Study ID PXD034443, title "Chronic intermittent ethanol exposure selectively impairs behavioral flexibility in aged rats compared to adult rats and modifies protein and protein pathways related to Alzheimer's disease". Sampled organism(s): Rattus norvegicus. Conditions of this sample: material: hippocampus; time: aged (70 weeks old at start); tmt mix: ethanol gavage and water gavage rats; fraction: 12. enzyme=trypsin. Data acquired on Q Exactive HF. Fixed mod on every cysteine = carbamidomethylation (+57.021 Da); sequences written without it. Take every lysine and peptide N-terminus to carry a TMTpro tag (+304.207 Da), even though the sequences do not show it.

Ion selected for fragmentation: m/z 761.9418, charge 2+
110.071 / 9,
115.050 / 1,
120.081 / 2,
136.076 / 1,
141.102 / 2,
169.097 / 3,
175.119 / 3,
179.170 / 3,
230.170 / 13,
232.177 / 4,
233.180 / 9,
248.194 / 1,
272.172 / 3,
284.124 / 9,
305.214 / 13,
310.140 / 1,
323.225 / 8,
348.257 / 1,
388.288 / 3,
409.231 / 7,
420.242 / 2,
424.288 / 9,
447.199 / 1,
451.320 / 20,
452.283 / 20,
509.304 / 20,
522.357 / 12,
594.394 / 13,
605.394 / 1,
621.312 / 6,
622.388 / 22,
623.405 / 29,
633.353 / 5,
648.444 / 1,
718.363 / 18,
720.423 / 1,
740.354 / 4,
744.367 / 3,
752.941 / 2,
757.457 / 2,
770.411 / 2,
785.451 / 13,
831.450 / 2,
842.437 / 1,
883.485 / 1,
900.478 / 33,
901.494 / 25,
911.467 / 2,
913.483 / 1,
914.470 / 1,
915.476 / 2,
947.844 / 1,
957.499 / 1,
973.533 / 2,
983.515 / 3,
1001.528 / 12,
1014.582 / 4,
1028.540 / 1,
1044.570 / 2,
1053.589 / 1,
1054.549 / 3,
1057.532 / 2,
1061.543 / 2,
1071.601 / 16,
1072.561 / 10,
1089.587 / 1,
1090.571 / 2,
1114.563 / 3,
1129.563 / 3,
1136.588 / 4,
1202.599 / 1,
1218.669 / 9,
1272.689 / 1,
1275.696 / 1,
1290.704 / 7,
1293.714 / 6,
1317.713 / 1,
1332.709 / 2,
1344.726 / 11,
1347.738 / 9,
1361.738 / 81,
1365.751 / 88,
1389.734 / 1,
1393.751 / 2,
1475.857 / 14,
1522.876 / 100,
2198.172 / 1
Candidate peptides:
- FGIYDTAK (prob. 0.99)
Elemental formula: C59[13C]14H113N11[15N]4O19
Matched intensity: 50%
Protein's organism: Rattus norvegicus
Specificity: one end was not made by the enzyme
Residues the ladder does not order: none
Fragment annotation: 120.08: imm F, 136.08: imm Y, 305.21: cleaved tag, 424.29: a1, 451.32: y1, 452.28: b1, 509.30: b2, 522.36: y2, 594.39: a3, 605.39: y3-H2O, 622.39: b3, 623.41: y3, 720.42: y4-H2O, 752.94: p-H2O++, 757.46: a4, 785.45: b4, 883.49: y5-H2O, 900.48: b5, 901.49: y5, 973.53: a6, 983.52: b6-H2O, 1001.53: b6, 1014.58: y6, 1044.57: a7, 1053.59: y7-H2O, 1054.55: b7-H2O, 1071.60: y7, 1072.56: b7, 1522.88: p